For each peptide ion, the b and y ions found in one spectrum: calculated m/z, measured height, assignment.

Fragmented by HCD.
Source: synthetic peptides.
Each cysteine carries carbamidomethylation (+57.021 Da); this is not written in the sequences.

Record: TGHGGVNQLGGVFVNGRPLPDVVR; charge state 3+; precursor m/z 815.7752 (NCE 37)
159.076	1	b2
175.119	62	y1
274.187	5	y2
296.135	54	b3
312.148	6	b7++
353.157	17	b4
373.256	100	y3
376.178	1	b8++
410.178	24	b5
488.283	2	y4
504.801	3	y9++
509.247	18	b6
561.823	4	y10++
585.336	14	y5
611.357	3	y11++
623.290	9	b7
684.891	5	y12++
734.425	1	y13++
751.348	8	b8
762.936	8	y14++
791.447	45	y15++
795.472	40	y7
847.989	27	y16++
864.432	3	b9
912.018	16	y17++
969.039	42	y18++
978.475	3	b11
1008.595	1	y9
1018.574	10	y19++
1037.035	2	b21++
1047.084	26	y20++
1075.595	72	y21++
1077.544	3	b12
1122.638	1	y10
1581.886	1	y15

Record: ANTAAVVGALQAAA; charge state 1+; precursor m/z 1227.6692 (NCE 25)
360.188	10	y4
429.209	25	b5
528.278	58	b6
601.330	17	y7
627.346	54	b7
684.367	34	b8
700.399	40	y8
755.405	100	b9
799.467	9	y9
868.489	81	b10
996.547	53	b11
1067.584	95	b12
1138.621	43	b13

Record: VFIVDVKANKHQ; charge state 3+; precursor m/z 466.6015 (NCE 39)
147.076	30	y1
247.144	73	b2
284.135	100	y2
360.228	9	b3
363.206	31	y6++
412.230	20	y3
412.741	45	y7++
470.254	23	y8++
519.788	32	y9++
526.273	22	y4
576.330	9	y10++
597.310	60	y5
725.405	45	y6
824.474	17	y7
939.501	36	y8
1038.569	19	y9

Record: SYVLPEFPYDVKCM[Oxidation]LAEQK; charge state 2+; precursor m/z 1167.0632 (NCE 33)
147.113	3	y1
251.103	100	b2
275.171	5	y2
350.171	81	b3
404.214	3	y3
463.255	4	b4
475.251	7	y4
560.308	1	b5
588.335	2	y5
700.831	1	y11++
735.371	3	y6
822.892	7	y13++
895.401	7	y7
935.939	12	y15++
1023.496	7	y8
1122.565	7	y9
1123.547	3	y18++
1237.592	4	y10
1400.655	3	y11
1497.708	18	y12
1644.776	3	y13
1870.871	12	y15

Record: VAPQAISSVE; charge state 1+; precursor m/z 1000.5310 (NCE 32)
148.060	3	y1
171.113	3	b2
247.129	8	y2
268.166	7	b3
334.161	5	y3
396.224	30	b4
421.193	7	y4
467.261	100	b5
534.277	8	y5
580.345	60	b6
605.314	7	y6
667.377	8	b7
754.409	7	b8
830.425	57	y8
853.478	2	b9

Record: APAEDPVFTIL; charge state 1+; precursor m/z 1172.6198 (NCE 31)
169.097	17	b2
240.134	7	b3
245.186	5	y2
369.177	18	b4
484.204	100	b5
493.302	6	y4
581.257	14	b6
680.325	65	b7
689.423	28	y6
827.393	38	b8
928.441	29	b9
1041.525	13	b10
1101.583	2	y10

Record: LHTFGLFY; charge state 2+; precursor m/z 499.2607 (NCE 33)
182.081	100	y1
251.150	20	b2
329.150	28	y2
352.198	6	b3
499.255	12	y4
556.288	28	b5
669.372	59	b6
816.440	13	b7

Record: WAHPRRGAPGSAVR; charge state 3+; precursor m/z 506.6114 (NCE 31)
175.119	100	y1
258.124	12	b2
293.669	21	y6++
395.183	49	b3
402.722	17	b6++
435.749	24	y9++
466.752	24	b8++
562.326	57	y11++
586.331	32	y6
587.305	22	b11++
622.823	100	b12++
630.855	20	y12++
657.368	9	y7
672.358	95	b13++
714.389	18	y8

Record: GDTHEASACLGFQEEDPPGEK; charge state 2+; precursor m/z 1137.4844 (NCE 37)
147.113	3	y1
333.177	5	y3
411.162	12	b4
430.230	33	y4
527.282	100	y5
540.205	16	b5
611.242	9	b6
642.309	1	y6
698.274	5	b7
769.311	3	b8
929.342	3	b9
1042.426	2	b10
1099.447	3	b11
1232.543	1	y11
1246.516	2	b12

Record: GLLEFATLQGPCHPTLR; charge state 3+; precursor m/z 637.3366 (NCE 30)
171.113	29	b2
175.119	5	y1
284.197	29	b3
413.239	4	b4
440.727	5	y7++
469.237	37	y8++
486.303	57	y4
533.267	19	y9++
589.809	30	y10++
623.362	16	y5
640.332	54	y11++
675.851	65	y12++
749.385	81	y13++
813.906	47	y14++
870.448	18	y15++
880.446	35	y7
937.467	100	y8
1065.526	46	y9
1178.610	10	y10
1279.658	11	y11

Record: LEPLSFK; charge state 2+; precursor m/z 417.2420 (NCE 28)
147.113	4	y1
243.134	30	b2
294.181	7	y2
296.179	37	y5++
381.213	22	y3
494.297	9	y4
591.350	100	y5
720.393	5	y6